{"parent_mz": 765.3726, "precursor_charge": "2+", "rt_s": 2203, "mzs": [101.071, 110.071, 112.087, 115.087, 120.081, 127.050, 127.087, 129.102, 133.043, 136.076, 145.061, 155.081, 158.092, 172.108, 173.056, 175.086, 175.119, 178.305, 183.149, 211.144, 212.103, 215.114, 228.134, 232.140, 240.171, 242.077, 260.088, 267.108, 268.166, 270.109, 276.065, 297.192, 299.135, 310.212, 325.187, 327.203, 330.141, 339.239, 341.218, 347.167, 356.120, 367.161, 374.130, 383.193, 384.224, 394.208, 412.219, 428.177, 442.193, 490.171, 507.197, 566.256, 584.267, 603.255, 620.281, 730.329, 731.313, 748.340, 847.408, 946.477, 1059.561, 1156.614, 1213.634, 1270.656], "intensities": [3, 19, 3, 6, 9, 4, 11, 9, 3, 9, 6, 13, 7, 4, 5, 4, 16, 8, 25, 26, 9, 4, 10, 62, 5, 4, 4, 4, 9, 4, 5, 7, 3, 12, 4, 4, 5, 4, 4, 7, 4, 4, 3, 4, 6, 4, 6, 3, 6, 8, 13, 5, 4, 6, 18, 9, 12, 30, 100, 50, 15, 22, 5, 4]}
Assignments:
  175.12 y1
  232.14 y2
  347.17 y3
  507.20 y4
  620.28 y5
  748.34 y6
  847.41 y7
  946.48 y8
  1059.56 y9
  1156.61 y10
  1213.63 y11
  1270.66 y12
  173.06 b2
  260.09 b3
  374.13 b5
  584.27 b7
  158.09 y1-NH3
  215.11 y2-NH3
  330.14 y3-NH3
  490.17 y4-NH3
  603.26 y5-NH3
  730.33 y6-H2O
  731.31 y6-NH3
  242.08 b3-H2O
  356.12 b5-H2O
  566.26 b7-H2O
  145.06 a2
  127.09 int(GP-CO)
  155.08 int(GP)
  183.15 int(PL-CO)
  211.14 int(PL)
  212.10 int(GGP)
  228.13 int(VQ)
  268.17 int(GPL)
  276.07 int(C[Carbamidomethyl]D)
  299.14 int(SGGP)
  310.21 int(PLV)
  325.19 int(GGPL)
  327.20 int(VVQ)
  341.22 int(VQL)
  101.07 immonium Q
  112.09 immonium R-NH3
  133.04 immonium C(cam)
Possible identities:
  GDSGGPLVVQLC[Carbamidomethyl]DGR 99%
Elemental formula: C62H104N20O23S
Precursor error: +0.2 ppm
Share of listed intensity explained: 82%
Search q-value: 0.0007
Observed mass: 1528.731 Da

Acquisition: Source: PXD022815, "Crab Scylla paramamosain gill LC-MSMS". Organism(s): Scylla paramamosain. Proteins were cut into peptides with trypsin. Recorded with HCD fragmentation (instrument: Orbitrap Fusion Lumos).